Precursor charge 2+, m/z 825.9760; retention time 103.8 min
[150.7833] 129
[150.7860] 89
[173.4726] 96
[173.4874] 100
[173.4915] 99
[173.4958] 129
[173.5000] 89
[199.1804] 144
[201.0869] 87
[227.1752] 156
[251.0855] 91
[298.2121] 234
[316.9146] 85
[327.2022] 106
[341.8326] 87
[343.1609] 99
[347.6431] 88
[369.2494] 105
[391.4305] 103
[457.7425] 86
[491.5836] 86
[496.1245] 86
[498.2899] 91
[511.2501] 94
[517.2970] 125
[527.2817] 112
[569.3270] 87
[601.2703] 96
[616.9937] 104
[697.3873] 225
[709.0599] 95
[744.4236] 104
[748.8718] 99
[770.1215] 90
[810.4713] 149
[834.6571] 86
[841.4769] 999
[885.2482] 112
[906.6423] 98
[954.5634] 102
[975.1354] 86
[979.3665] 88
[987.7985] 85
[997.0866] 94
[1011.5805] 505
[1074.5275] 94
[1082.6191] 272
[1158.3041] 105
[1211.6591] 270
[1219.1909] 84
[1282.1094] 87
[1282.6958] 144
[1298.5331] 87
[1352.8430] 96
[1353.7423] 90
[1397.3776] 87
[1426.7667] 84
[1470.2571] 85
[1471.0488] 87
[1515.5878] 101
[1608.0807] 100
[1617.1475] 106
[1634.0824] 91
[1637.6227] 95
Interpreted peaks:
mz,ion
517.30,y5
744.42,y8
841.48,y9
954.56,y10
1011.58,y11
1082.62,y12
1211.66,y13
1282.70,y14
1353.74,y15
227.18,b2
298.21,b3
369.25,b4
569.33,b6
697.39,b8
810.47,b9
199.18,a2
201.09,AE internal
327.20,LAAA internal
343.16,AAAE internal
511.25,PAGVAD internal
Candidate sequences:
* LLAAAEAGLPAGVADALK	99%
Modified residues: none | Formula: C74H127N19O23 | Mass error: +1.3 ppm | Backbone bonds with an ion: 10 of 17 | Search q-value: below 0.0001 | Protein match: Uncharacterized protein (CHLRE_11g482001v5, A0A2K3D8S7) | Position in protein: 717-734 | Protein's organism: Chlamydomonas reinhardtii

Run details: The sample analysed here came from Chlamydomonas reinhardtii. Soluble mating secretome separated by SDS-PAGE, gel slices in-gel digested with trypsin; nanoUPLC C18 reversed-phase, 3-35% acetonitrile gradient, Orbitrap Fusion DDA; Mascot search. The peptides result from digestion with trypsin. Measurements were performed with Orbitrap Fusion as the instrument.